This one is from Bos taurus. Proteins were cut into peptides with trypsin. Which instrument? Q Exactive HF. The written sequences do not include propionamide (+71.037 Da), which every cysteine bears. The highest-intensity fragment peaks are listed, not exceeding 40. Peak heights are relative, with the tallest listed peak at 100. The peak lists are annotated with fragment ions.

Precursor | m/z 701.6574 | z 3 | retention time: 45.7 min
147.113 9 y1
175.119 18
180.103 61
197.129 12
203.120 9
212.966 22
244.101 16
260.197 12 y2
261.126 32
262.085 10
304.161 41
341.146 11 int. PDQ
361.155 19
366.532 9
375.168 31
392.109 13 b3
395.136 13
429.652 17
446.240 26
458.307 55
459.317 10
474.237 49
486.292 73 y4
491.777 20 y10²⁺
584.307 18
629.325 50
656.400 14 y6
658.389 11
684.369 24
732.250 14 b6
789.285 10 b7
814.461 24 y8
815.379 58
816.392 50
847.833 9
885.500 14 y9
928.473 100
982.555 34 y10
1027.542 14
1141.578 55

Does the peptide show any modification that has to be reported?
Yes, the following: oxidation on M1.

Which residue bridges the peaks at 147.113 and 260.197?
That is a gap of 113.084, so it matches leucine or isoleucine (L/I) (residue mass 113.084).

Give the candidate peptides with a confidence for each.
1) M(+15.99)EDPDQGSASSPASAAVPELK, probability 99%
Another precursor seems to contribute: IM(+15.99)NVIGEPIDER, 2+, precursor 701.35. Ions: y1 175.119, b2 261.126, y2 304.161, b3 375.168, b4 474.237, y5 629.325, y8 928.473, y9 1027.542, y10 1141.578